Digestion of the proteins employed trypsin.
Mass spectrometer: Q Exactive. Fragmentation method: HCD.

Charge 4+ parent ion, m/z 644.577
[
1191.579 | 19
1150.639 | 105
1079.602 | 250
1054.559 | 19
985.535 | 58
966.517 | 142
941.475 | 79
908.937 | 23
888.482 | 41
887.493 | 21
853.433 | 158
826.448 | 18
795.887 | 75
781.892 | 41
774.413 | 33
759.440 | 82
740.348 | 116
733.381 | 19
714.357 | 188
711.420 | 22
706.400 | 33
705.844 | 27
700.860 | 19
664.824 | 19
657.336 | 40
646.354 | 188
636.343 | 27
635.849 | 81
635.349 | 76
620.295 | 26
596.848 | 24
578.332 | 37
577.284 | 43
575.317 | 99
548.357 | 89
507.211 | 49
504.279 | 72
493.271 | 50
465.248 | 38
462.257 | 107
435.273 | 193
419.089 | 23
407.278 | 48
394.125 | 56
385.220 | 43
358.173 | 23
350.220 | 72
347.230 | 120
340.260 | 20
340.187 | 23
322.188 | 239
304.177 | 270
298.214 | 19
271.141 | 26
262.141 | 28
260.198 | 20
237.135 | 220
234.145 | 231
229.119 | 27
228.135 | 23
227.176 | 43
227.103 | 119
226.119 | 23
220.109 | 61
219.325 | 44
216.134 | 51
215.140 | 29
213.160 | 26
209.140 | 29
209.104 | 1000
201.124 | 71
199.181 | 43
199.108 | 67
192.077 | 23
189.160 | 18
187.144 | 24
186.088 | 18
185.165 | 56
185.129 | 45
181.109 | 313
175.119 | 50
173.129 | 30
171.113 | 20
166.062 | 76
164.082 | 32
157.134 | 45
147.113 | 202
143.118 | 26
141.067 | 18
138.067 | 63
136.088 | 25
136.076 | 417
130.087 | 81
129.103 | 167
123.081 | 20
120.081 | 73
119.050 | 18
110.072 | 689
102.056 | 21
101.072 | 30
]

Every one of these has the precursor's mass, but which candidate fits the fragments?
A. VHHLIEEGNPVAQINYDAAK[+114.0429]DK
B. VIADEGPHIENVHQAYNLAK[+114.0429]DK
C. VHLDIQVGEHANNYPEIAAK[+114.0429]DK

The answer is C.

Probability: 99%
Marked peaks:
101.072	imm Q
102.056	imm E
110.072	imm H
129.103	y1-H2O
130.087	y1-NH3
136.076	imm Y
147.113	y1
209.140	a2
237.135	b2
262.141	y2
340.187	int. PEI
350.220	b3
385.220	int. AAK[+114.0429]
465.248	b4
493.271	y8^2+
504.279	y3
575.317	y4
578.332	b5
646.354	y5
657.336	b12^2+
705.844	b13-NH3^2+
714.357	b13^2+
759.440	y6
795.887	b14^2+
888.482	y7
908.937	b16^2+
985.535	y8
Probably mixed in: HALIIYDDLSK/2 at m/z 644.35, with b2 209.104, y2 234.145, b3 322.188, y3 347.230, b4 435.273, y4 462.257, b5 548.357, y5 577.284, b6 711.420, y6 740.348, b7 826.448, y7 853.433, b8 941.475, y8 966.517, b9 1054.559, y9 1079.602, y10 1150.639